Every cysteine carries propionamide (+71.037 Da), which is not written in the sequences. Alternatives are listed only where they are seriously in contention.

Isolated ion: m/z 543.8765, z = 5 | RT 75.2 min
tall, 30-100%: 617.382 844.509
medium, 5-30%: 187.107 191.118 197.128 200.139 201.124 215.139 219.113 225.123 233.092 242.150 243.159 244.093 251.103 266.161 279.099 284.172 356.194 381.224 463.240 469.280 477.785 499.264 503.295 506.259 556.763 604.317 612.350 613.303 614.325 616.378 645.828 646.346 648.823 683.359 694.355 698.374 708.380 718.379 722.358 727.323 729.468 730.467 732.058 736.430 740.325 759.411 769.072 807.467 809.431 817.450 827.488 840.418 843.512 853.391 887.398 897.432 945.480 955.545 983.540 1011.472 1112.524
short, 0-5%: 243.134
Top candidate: YDDQAWARPPKPPTFGEFLSQHK, probability 99%
Calculated monoisotopic mass: 2714.3241 Da
Precursor error: +8.1 ppm
Bond coverage: 11 of 22
Observed mass: 2714.346 Da
Order taken from the database: Y1-D2, D3-Q4, A7-K11, P13-F15, G16-E17, S20-Q21, H22-K23
Ions assigned:
251.10	a2+
266.16	y2-H2O+
279.10	b2+
284.17	y2+
463.24	y12+++
499.26	y4+
612.35	y5+
645.83	y11++
646.35	y17+++
694.36	y12++
708.38	y18+++
732.06	y19+++
759.41	y6+
945.48	y8+

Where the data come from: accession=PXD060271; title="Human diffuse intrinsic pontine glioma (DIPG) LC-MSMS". Sample species: Homo sapiens. Peptides were produced with trypsin as the protease. For these measurements the instrument was Q Exactive HF and fragmentation was done by HCD.